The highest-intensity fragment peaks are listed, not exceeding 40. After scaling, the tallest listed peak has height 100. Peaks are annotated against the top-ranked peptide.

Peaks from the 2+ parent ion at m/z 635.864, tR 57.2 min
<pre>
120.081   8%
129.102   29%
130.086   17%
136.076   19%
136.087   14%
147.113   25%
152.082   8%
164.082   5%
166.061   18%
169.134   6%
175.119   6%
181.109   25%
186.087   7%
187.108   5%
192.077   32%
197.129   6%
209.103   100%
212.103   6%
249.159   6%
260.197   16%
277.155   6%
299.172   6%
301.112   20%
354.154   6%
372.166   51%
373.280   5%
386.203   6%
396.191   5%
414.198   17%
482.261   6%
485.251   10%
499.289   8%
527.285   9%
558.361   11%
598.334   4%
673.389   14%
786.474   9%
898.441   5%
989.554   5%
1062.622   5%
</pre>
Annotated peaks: b2 = 209.103, b3 = 372.166, y1-H2O = 129.102, a2 = 181.109, y1 = 147.113, int N(deam)GQ = 301.112, immonium Y = 136.076, y1-NH3 = 130.086, int LN(deam)GQ = 414.198, y2 = 260.197, y6 = 673.389, y5 = 558.361, b4 = 485.251, y7 = 786.474, int GQ = 186.087, int YI-CO = 249.159, b3-H2O = 354.154, int YI = 277.155, int GQI = 299.172, b8 = 898.441, y9 = 1062.622, y3 = 373.280, b5 = 598.334
Likeliest peptide: AHYILN(deam)GQILK (confidence 99%)
PTMs: deamidation on N6
Molecular formula: C59H95N15O16
Calculated monoisotopic mass: 1269.7081 Da
Cleavages seen: 8 of 10
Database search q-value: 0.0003
Precursor neutral mass: 1269.713 Da
Residues the ladder does not order: A1-H2, G7-Q8

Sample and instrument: Proteolysis: trypsin. The instrument in this experiment was Q Exactive.